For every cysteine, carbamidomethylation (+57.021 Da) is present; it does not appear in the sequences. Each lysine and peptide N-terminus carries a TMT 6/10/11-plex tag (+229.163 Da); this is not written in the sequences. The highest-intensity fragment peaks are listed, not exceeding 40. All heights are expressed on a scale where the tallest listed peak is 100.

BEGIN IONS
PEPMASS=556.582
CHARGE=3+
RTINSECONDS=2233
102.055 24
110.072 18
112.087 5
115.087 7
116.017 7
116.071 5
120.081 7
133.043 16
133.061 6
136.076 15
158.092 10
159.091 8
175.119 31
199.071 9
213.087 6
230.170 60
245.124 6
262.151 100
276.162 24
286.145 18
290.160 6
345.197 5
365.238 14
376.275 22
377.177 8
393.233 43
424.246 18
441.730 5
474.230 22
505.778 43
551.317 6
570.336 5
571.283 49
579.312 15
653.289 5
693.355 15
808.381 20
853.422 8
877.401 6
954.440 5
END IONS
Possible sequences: {"YWNDCEPPDSR": 0.99}
Modified residues: only the fixed ones; Intensity explained: 70%; Backbone bonds with an ion: 9 of 10; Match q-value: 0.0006; Protein match: Histidine-rich glycoprotein (HRG, P04196); Residues whose order the peaks leave open: C5-E6
Fragment assignments:
m/z 262.151: y2
m/z 230.170: whole tag
m/z 571.283: y5
m/z 393.233: b1
m/z 175.119: y1
m/z 102.055: imm. E
m/z 474.230: y4
m/z 808.381: b4
m/z 286.145: y5++
m/z 133.043: imm. C(cam)
m/z 579.312: b2
m/z 693.355: b3
m/z 136.076: imm. Y
m/z 365.238: a1
m/z 158.092: y1-NH3
m/z 377.177: y3
m/z 159.091: imm. W
m/z 245.124: y2-NH3
m/z 213.087: internal PD
m/z 551.317: a2
m/z 112.087: imm. R-NH3

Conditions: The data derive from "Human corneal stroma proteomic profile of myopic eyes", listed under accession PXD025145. The sample is from Homo sapiens. The sample: run type: fraction series; material: corneal stroma tissue (surgical lenticule); clinical group: myopia; tmt channels: low myopia (3 pools) and high myopia (3 pools); fraction: fraction 2. The proteins were cleaved with trypsin. The instrument was Q Exactive, and the fragmentation method was HCD.